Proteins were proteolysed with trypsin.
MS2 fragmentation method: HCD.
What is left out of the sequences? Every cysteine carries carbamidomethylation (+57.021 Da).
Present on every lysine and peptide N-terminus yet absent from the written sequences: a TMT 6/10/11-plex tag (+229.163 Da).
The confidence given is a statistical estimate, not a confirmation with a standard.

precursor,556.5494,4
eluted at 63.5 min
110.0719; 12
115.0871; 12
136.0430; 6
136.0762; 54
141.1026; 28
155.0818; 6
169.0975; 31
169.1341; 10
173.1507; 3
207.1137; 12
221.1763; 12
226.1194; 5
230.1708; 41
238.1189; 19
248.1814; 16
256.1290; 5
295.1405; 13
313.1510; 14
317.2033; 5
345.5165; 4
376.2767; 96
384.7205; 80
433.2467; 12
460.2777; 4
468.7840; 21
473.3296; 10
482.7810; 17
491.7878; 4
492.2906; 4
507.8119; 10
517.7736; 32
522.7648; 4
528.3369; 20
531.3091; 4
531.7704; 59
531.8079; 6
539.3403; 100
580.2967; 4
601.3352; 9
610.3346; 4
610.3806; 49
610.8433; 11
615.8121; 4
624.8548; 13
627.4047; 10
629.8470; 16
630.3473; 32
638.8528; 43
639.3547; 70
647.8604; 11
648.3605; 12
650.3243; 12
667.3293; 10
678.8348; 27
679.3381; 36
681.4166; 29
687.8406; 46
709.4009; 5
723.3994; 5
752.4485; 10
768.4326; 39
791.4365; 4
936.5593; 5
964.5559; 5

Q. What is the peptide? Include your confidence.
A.
  NRQGT(+79.97)PVPASGPAAAYK (firm, 99%)

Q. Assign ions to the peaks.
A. {"Y immonium": 136.0762, "internal-PA-CO": 141.1026, "internal-GP": 155.0818, "internal-PA": 169.0975, "internal-GPA": 226.1194, "tag ion": 230.1708, "internal-PAS-H2O": 238.1189, "internal-PAS": 256.1290, "internal-PASG": 313.1510, "y1": 376.2767, "b5-H3PO4(2+)": 384.7205, "b6-H3PO4(2+)": 433.2467, "b7-H3PO4(2+)": 482.7810, "b7-H2O(2+)": 522.7648, "b8-H3PO4(2+)": 531.3091, "b7(2+)": 531.7704, "y2": 539.3403, "b8(2+)": 580.2967, "b10-H3PO4(2+)": 610.3346, "y3": 610.3806, "b9(2+)": 615.8121, "b11-H3PO4(2+)": 638.8528, "b10-H2O(2+)": 650.3243, "b11-H2O(2+)": 678.8348, "b11-H2O(2+) 13C": 679.3381, "y4": 681.4166, "b11(2+)": 687.8406, "y5": 752.4485, "b5-H3PO4": 768.4326, "b7-H3PO4": 964.5559}

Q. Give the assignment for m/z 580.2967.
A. m/z 580.2967: b8(2+), the first 8 residues (NRQGTPVP), charge 2+.